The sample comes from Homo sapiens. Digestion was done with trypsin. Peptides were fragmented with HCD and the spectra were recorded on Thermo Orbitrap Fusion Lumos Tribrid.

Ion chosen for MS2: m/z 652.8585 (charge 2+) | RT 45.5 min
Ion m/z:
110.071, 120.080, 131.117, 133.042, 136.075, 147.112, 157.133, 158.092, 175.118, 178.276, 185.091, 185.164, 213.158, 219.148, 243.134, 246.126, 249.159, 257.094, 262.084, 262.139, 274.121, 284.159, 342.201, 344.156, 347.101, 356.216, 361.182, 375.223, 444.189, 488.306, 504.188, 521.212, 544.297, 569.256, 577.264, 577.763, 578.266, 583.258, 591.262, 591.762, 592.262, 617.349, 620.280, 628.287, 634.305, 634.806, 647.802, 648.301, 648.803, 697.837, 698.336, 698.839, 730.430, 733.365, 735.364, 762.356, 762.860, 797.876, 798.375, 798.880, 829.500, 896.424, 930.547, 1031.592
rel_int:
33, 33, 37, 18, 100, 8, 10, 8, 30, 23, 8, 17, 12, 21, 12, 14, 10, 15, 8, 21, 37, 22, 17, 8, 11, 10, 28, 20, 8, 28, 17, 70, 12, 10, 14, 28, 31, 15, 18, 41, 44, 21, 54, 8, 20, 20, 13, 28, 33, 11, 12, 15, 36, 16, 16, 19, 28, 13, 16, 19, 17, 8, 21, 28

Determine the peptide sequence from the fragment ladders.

Charge 2+ and m/z 652.8585 put the neutral mass of the precursor at 1303.702 Da.

From the C-terminus, the y series, with water plus one proton (19.018) as its origin:
y1 147.112: +128.094 = K
y2 262.139: +115.027 = D
y3 375.223: +113.084 = L/I
y4 488.306: +113.083 = L/I
y5 617.349: +129.043 = E
y6 730.430: +113.081 = L/I
y7 829.500: +99.070 = V
y8 930.547: +101.047 = T
y9 1031.592: +101.045 = T
Delta (MH+ - last y): 273.12 = perhaps C(+57.02) + L/I, or S + W (order unknown)

So far the sequence reads <gap 273.12>TTVLELLDK, with masses in place of the unread parts. Any L could be I.

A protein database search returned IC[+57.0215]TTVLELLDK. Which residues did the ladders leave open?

IC[+57.0215] accounts for the 273.12 gap (calc. 273.115).
Calculated mass 1303.706 Da; observed 1303.702 Da.

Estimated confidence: 99%
Identified fragments: 274.12 -> b2, 730.43 -> y6, 1031.59 -> y9, 488.31 -> y4, 930.55 -> y8, 617.35 -> y5, 262.14 -> y2, 375.22 -> y3, 133.04 -> imm C(cam), 829.50 -> y7, 246.13 -> a2, 147.11 -> y1